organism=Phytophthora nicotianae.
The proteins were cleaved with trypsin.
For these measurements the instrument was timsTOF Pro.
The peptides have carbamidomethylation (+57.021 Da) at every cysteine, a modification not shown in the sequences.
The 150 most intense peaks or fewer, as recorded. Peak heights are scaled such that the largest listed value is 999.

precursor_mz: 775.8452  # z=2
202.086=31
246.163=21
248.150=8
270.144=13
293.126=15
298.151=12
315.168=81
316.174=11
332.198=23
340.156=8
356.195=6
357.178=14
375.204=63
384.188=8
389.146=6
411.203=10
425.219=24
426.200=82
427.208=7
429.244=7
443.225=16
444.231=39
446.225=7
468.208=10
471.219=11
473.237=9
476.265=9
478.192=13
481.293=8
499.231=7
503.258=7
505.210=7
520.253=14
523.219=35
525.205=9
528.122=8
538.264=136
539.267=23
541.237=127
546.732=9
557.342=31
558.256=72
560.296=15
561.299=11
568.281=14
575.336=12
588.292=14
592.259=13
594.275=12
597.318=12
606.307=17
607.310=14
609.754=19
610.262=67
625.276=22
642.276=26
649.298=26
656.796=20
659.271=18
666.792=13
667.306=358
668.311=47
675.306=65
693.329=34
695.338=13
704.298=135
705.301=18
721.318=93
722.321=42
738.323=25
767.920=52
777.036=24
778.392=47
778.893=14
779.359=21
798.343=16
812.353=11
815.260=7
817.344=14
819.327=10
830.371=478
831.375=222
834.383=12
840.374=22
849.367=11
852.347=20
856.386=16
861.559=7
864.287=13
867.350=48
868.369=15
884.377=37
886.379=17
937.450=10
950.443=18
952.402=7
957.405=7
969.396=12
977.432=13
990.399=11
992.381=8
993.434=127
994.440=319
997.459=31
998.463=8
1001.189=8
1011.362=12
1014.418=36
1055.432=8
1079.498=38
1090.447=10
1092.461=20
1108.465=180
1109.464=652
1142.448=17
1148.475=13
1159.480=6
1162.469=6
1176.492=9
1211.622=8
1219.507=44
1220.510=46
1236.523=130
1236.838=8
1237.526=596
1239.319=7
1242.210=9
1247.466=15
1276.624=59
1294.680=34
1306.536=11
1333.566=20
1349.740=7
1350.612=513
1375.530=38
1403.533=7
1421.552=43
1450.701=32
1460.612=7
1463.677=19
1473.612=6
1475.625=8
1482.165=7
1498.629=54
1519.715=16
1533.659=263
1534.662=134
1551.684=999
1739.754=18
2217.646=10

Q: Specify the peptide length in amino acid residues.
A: 12 residues.

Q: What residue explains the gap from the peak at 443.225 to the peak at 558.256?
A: A gap of 115.031 fits aspartate (D), residue mass 115.027.

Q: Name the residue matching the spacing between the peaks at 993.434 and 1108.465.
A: The gap comes to 115.031. The residue that fits is aspartate (D), residue mass 115.027.

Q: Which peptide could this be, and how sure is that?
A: SNLQDYYEYEAR - firm

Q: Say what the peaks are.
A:
| m/z | ion |
|---|---|
| 202.086 | b2 |
| 315.168 | b3 |
| 316.174 | b3 M+1 |
| 356.195 | int NLQ |
| 357.178 | int LQD |
| 375.204 | y3 |
| 425.219 | b4-H2O |
| 426.200 | b4-NH3 |
| 443.225 | b4 |
| 471.219 | int NLQD |
| 520.253 | y4-H2O |
| 538.264 | y4 |
| 539.267 | y4 M+1 |
| 558.256 | b5 |
| 609.754 | y9-H2O²⁺ |
| 649.298 | y5-H2O |
| 666.792 | y10-NH3²⁺ |
| 667.306 | y5 |
| 668.311 | y5 M+1 |
| 675.306 | y10²⁺ |
| 704.298 | b6-NH3 |
| 705.301 | b6-NH3 M+1 |
| 721.318 | b6 |
| 722.321 | b6 M+1 |
| 812.353 | y6-H2O |
| 830.371 | y6 |
| 831.375 | y6 M+1 |
| 856.386 | a7 |
| 867.350 | b7-NH3 |
| 884.377 | b7 |
| 993.434 | y7 |
| 1090.447 | y8-H2O |
| 1108.465 | y8 |
| 1176.492 | b9 |
| 1219.507 | y9-NH3 |
| 1220.510 | y9-NH3 M+1 |
| 1236.523 | y9 |

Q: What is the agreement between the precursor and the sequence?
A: The calculated value is m/z 775.8415, and the resulting error is +4.7 ppm.

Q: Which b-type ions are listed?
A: b2, b3, b4, b5, b6, b7 and b9.